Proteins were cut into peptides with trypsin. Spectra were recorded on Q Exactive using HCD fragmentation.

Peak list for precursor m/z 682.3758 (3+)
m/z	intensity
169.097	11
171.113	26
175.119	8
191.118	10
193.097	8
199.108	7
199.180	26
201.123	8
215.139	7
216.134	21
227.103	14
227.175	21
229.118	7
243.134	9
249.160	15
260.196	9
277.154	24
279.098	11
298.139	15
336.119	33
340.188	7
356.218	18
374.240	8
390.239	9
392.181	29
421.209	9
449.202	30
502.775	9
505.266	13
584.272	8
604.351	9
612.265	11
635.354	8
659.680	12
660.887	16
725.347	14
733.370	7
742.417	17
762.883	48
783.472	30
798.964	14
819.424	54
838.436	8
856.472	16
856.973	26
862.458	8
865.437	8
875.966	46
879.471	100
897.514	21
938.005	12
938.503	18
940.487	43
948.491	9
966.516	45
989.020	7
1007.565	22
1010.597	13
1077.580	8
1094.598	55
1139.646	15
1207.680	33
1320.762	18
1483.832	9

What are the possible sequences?
IGYDLYLLSKPFNFNIK (confidence 0.99)

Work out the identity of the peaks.
- b2, 171.113
- internal-LL-CO, 199.180
- internal-LS, 201.123
- internal-SK, 216.134
- internal-LL, 227.175
- internal-DL, 229.118
- internal-LY-CO, 249.160
- y2, 260.196
- internal-LY, 277.154
- internal-YD, 279.098
- internal-GYD, 336.119
- y3, 374.240
- internal-LYL, 390.239
- internal-YDL, 392.181
- a4, 421.209
- b4, 449.202
- internal-DLYL, 505.266
- y5, 635.354
- y11++, 660.887
- b6, 725.347
- internal-PFNFNI, 733.370
- y12++, 742.417
- y13++, 798.964
- b7, 838.436
- y14++, 856.472
- y14++ M+1, 856.973
- y7, 879.471
- y15++, 938.005
- y15++ M+1, 938.503
- y16++, 966.516
- y8, 1007.565
- y9-NH3, 1077.580
- y9, 1094.598
- y10, 1207.680
- y11, 1320.762
- y12, 1483.832